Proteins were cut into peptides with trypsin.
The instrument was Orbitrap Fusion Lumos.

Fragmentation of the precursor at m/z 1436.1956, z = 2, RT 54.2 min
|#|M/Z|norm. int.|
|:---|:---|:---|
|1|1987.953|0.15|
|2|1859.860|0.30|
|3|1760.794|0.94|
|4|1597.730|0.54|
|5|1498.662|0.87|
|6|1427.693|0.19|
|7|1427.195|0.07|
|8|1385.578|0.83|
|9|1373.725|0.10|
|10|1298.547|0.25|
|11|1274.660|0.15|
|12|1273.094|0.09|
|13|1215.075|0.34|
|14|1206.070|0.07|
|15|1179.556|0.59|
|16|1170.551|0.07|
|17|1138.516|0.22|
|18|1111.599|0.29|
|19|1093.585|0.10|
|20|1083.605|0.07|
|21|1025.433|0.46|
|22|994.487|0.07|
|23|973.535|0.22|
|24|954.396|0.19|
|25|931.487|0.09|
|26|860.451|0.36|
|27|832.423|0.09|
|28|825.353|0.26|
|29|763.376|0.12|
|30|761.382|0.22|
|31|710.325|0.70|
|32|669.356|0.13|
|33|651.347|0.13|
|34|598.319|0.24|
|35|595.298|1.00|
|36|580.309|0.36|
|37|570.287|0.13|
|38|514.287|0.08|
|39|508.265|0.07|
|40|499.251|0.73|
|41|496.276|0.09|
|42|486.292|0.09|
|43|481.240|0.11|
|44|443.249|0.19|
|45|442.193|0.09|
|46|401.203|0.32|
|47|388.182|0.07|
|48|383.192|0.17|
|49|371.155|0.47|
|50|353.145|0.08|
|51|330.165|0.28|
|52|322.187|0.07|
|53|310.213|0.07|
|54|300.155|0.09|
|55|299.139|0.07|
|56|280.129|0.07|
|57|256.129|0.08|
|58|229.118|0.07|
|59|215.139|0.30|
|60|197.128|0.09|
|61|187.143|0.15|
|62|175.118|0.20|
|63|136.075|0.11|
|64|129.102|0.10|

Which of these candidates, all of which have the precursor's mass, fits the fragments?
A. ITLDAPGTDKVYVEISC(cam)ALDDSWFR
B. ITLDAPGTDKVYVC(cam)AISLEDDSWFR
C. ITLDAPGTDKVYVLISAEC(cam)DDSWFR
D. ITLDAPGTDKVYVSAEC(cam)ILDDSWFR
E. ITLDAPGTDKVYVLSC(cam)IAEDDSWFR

The answer is E, ITLDAPGTDKVYVLSC(cam)IAEDDSWFR. The b and y ions that match come to 20 for A, 21 for B, 21 for C, 20 for D and 25 for E.

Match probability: 99%
Interpreted peaks: 136.075: Imm-Y, 175.118: y1, 187.143: a2, 197.128: b2-H2O, 215.139: b2, 229.118: LD internal, 256.129: PGT internal, 300.155: LDA internal, 310.213: b3-H2O, 322.187: y2, 330.165: TLD internal, 371.155: PGTD internal, 401.203: TLDA internal, 443.249: b4, 486.292: a5, 496.276: b5-H2O, 499.251: PGTDK internal, 508.265: y3, 514.287: b5, 595.298: y4, 598.319: PGTDKV internal, 710.325: y5, 825.353: y6, 954.396: y7, 994.487: y16 2+, 1025.433: y8, 1083.605: a11, 1093.585: b11-H2O, 1111.599: b11, 1138.516: y9, 1170.551: y20-H2O 2+, 1179.556: y20 2+, 1206.070: y21-H2O 2+, 1215.075: y21 2+, 1274.660: b12, 1298.547: y10, 1373.725: b13, 1385.578: y11, 1427.195: prec-H2O 2+, 1427.693: prec-NH3 2+, 1498.662: y12, 1597.730: y13, 1760.794: y14, 1859.860: y15, 1987.953: y16